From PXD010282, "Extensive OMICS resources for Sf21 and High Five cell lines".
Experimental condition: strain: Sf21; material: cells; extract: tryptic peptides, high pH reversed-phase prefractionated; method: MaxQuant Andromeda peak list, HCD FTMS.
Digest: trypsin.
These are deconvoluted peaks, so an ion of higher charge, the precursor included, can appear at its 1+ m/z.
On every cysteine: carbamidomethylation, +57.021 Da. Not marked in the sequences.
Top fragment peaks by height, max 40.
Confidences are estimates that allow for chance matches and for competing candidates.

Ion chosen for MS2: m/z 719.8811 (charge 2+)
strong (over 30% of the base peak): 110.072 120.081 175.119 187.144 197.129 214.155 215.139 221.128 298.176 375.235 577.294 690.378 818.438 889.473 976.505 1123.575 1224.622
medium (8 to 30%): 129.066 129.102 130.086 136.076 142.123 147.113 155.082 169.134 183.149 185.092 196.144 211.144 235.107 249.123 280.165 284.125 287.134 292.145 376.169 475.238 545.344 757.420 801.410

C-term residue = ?
Arginine (R)

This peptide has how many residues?
13 residues long.

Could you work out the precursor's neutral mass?
A neutral mass of 1437.748 Da follows from (m/z − 1.00728) × 2.

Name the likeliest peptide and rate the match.
1. ITTFSAQISDSLR - 99%

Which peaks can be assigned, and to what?
m/z 120.081: imm(F)
m/z 175.119: y1
m/z 187.144: a2
m/z 197.129: b2-H2O
m/z 215.139: b2
m/z 221.128: int(TF-CO)
m/z 235.107: int(FS)
m/z 249.123: int(TF)
m/z 287.134: int(SAQ)
m/z 298.176: b3-H2O
m/z 375.235: y3
m/z 577.294: y5
m/z 690.378: y6
m/z 801.410: y7-NH3
m/z 818.438: y7
m/z 889.473: y8
m/z 976.505: y9
m/z 1123.575: y10
m/z 1224.622: y11

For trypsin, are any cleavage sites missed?
No, none.

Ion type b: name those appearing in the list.
b2.

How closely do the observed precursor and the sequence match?
Theory gives m/z 719.8805; the error is then +0.9 ppm.

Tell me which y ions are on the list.
y1, y3, y5, y6, y7, y8, y9, y10 and y11.